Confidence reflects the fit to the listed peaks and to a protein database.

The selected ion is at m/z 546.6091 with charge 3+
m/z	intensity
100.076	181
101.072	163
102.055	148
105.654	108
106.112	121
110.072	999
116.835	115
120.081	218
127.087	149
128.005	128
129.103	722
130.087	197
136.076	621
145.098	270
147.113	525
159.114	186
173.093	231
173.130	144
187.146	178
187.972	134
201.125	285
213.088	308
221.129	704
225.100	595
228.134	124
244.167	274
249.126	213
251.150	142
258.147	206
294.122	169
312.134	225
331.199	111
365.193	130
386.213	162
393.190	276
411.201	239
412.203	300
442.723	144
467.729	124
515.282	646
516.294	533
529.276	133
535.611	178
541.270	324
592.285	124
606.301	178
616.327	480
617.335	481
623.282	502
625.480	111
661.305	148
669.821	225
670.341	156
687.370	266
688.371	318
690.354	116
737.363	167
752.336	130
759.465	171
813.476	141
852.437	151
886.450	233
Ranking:
  SHSVPDLNTATPSSPK, 99%
Modified residues: none; Formula: C69H112N20O26; Calculated monoisotopic mass: 1636.8057 Da; Mass error: -0.1 ppm; Share of listed intensity explained: 43%; Bonds covered: 10 of 15; From protein: Low affinity vacuolar monovalent cation/H(+) antiporter (VNX1, P42839); Residues: 108-123; Neutral mass: 1636.805 Da; Residues the ladder does not order: S1-H2, P5-D6, L7-T9, P12-S13
Annotated peaks:
100.076	181	unassigned
101.072	163	unassigned
102.055	148	unassigned
105.654	108	unassigned
106.112	121	unassigned
110.072	999	imm H
116.835	115	unassigned
120.081	218	unassigned
127.087	149	unassigned
128.005	128	unassigned
129.103	722	y1-H2O
130.087	197	y1-NH3
136.076	621	unassigned
145.098	270	unassigned
147.113	525	y1
159.114	186	unassigned
173.093	231	unassigned
173.130	144	unassigned
187.146	178	unassigned
187.972	134	unassigned
201.125	285	unassigned
213.088	308	unassigned
221.129	704	unassigned
225.100	595	b2
228.134	124	unassigned
244.167	274	y2
249.126	213	unassigned
251.150	142	unassigned
258.147	206	y5++
294.122	169	b3-H2O
312.134	225	b3
331.199	111	y3
365.193	130	unassigned
386.213	162	unassigned
393.190	276	b4-H2O
411.201	239	b4
412.203	300	unassigned
442.723	144	y9-H2O++
467.729	124	unassigned
515.282	646	y5
516.294	533	unassigned
529.276	133	unassigned
535.611	178	unassigned
541.270	324	unassigned
592.285	124	unassigned
606.301	178	unassigned
616.327	480	y6
617.335	481	unassigned
623.282	502	b6
625.480	111	unassigned
661.305	148	unassigned
669.821	225	unassigned
670.341	156	y7-NH3
687.370	266	y7
688.371	318	unassigned
690.354	116	unassigned
737.363	167	b15-H2O++
752.336	130	unassigned
759.465	171	unassigned
813.476	141	unassigned
852.437	151	unassigned
886.450	233	unassigned

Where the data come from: In terms of species, the sample is from Saccharomyces cerevisiae. Recorded for this sample: material: mitochondria; method: Orbitrap Exploris 480, DDA positive mode. Digestion enzyme: trypsin.